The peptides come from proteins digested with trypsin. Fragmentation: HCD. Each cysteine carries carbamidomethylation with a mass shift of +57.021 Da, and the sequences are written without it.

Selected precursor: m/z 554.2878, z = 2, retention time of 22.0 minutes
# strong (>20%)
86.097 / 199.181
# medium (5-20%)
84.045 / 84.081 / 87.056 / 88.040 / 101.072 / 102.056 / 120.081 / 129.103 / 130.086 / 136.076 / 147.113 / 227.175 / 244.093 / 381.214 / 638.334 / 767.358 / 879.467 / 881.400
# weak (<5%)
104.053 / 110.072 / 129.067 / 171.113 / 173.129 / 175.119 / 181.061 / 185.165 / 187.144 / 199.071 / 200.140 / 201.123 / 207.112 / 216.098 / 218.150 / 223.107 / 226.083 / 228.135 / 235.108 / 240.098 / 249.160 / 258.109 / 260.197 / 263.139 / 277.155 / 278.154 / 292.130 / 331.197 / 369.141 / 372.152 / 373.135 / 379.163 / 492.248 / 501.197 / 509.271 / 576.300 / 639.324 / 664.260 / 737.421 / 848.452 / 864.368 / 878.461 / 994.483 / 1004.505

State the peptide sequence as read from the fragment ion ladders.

Neutral mass 1106.561 Da (precursor m/z 554.2878, 2+).

y ladder, read from the C-terminal end, beginning with water plus a proton (19.018):
y1 147.113: +128.095 = K
y2 218.150: +71.037 = A
y3 381.214: +163.064 = Y
y4 509.271: +128.057 = Q
y6 767.358: +258.087 = possibly E + E
y7 881.400: +114.042 = N
y8 994.483: +113.083 = L/I
Last y ion to MH+: 113.09 = L/I

These singly charged ions give only part of the sequence: LLN[258.087 Da]QYAK. Read L as L or I.

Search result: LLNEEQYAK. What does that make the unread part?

EE weighs 258.085, for the gap of 258.087.
The whole peptide comes to 1106.561 Da, against 1106.561 measured.

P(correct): 99%
Peak annotations: 84.045 immonium E-H2O | 84.081 immonium K-NH3 | 86.097 immonium L/I | 87.056 immonium N | 101.072 immonium Q | 102.056 immonium E | 129.103 y1-H2O | 130.086 y1-NH3 | 136.076 immonium Y | 147.113 y1 | 199.181 a2 | 200.140 y2-H2O | 201.123 y2-NH3 | 207.112 int. YA-CO | 216.098 int. NE-CO | 218.150 y2 | 226.083 int. NE-H2O | 227.175 b2 | 228.135 int. LN | 235.108 int. YA | 240.098 int. EQ-H2O | 244.093 int. NE | 258.109 int. EQ | 292.130 int. QY | 373.135 int. NEE | 381.214 y3 | 492.248 y4-NH3 | 501.197 int. NEEQ | 509.271 y4 | 767.358 y6 | 864.368 y7-NH3 | 881.400 y7 | 994.483 y8